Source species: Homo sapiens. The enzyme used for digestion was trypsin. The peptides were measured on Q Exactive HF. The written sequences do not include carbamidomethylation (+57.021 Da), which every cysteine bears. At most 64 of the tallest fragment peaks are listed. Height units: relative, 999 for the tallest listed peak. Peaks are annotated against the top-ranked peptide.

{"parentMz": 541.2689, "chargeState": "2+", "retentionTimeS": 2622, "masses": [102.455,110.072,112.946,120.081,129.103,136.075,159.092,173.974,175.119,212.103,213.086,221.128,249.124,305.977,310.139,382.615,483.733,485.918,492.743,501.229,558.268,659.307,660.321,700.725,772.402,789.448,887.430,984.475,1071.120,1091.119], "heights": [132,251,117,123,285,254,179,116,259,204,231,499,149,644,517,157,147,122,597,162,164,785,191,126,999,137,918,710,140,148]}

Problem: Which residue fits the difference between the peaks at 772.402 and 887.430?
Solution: Measured gap 115.028 versus residue mass 115.027: a match to asparagine (N) with deamidation.

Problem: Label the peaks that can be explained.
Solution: 175.12 = y_1 +R | 558.27 = y_4 +GYY | 659.31 = y_5 +T | 772.40 = y_6 +L | 887.43 = y_7 +N(deam) | 984.48 = y_8 +P | 492.74 = y_8 2+ | 310.14 = b_3 +PPN(deam) | 483.73 = y_8-H2O 2+ | 213.09 = int. PN(deam) | 136.08 = immonium Y

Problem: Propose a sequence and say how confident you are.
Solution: PPN(deam)LTGYYR
Certainty: almost certain, 99%

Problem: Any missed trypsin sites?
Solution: No.

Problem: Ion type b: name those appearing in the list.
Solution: b3.